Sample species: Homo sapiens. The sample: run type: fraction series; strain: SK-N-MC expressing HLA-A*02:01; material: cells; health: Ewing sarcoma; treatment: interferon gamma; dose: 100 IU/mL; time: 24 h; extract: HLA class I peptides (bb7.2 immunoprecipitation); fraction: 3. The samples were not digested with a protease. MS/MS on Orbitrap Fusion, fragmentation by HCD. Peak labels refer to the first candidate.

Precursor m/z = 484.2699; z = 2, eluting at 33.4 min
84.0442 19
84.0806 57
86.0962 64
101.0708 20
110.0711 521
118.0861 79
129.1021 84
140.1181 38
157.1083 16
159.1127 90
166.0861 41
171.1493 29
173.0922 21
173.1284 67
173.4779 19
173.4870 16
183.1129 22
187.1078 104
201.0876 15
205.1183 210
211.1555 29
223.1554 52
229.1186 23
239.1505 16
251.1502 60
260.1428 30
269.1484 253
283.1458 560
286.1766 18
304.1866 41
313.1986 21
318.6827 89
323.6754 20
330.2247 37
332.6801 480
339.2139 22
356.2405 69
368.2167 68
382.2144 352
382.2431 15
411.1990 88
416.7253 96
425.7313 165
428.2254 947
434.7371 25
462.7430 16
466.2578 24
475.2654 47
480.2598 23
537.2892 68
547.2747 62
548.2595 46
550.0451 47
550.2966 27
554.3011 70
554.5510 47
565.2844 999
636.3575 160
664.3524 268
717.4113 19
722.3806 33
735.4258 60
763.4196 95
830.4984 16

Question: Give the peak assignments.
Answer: 118.0861 -> y1+ +V; 205.1183 -> y2+ +S; 304.1866 -> y3+ +V; 313.1986 -> b3+ +RVG; 428.2254 -> b4+ +D; 565.2844 -> b5+ +H; 283.1458 -> b5++; 664.3524 -> b6+ +V; 332.6801 -> b6++; 763.4196 -> b7+ +V; 382.2144 -> b7++; 425.7313 -> b8++ +S; 187.1078 -> y2-H2O+; 286.1766 -> y3-H2O+; 239.1505 -> b2-NH3+; 411.1990 -> b4-NH3+; 547.2747 -> b5-H2O+; 548.2595 -> b5-NH3+; 323.6754 -> b6-H2O++; 416.7253 -> b8-H2O++; 537.2892 -> a5+; 636.3575 -> a6+; 735.4258 -> a7+; 475.2654 -> precursor-H2O++; 110.0711 -> imm(H)

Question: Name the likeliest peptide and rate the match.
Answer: RVGDHVVSV - 99%

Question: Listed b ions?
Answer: b3, b4, b5, b6, b7 and b8.